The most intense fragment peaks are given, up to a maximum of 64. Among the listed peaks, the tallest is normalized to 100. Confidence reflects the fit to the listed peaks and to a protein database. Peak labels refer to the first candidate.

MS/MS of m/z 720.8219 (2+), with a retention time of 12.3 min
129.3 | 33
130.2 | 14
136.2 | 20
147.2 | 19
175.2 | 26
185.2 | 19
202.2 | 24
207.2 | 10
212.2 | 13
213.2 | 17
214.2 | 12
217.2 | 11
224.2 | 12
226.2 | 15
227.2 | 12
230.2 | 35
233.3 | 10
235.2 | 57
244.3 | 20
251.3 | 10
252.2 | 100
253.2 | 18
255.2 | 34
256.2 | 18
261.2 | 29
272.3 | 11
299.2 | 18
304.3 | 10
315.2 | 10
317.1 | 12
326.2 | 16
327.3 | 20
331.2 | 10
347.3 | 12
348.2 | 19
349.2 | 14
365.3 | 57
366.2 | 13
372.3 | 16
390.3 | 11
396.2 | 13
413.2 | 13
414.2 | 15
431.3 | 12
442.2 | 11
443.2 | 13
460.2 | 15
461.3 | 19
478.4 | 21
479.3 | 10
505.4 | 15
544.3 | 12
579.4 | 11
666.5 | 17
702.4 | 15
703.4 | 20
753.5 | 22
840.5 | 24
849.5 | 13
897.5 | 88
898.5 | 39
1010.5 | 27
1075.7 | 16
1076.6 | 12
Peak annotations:
y1	175.2
a2	202.2
b2-H2O	212.2
b2-NH3	213.2
b2	230.2
b3-H2O	299.2
y2	304.3
b3	317.1
b4-H2O	413.2
b4-NH3 or y3-H2O	414.2
b4	431.3
b5	544.3
y4	579.4
y5	666.5
y6	753.5
y7	840.5
y8	897.5
y8 isotope	898.5
y9	1010.5
Possible identities:
- DNSNLGSSSFQER (0.99)
Chemical formula: C57H89N19O25
Matched intensity: 33%
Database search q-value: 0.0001
From protein: Lipid droplet-regulating VLDL assembly factor AUP1 (409427, A0A7M7LR68)
Measured neutral mass: 1439.629 Da
Order not fixed by the main ion series: D1-N2, F10-Q11

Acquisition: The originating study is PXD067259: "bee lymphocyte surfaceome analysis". The sample analysed here came from Apis mellifera. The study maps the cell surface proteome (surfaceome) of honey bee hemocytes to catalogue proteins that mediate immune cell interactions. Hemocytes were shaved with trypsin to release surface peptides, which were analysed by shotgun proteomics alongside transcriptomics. Experimental condition: material: hemocytes; extract: cell-surface tryptic shaving peptides. Proteins were cut into peptides with trypsin. The fragmentation method was HCD, and the measurements were made on Orbitrap Exploris 240. Expect fragment mass errors of up to 0.5 m/z.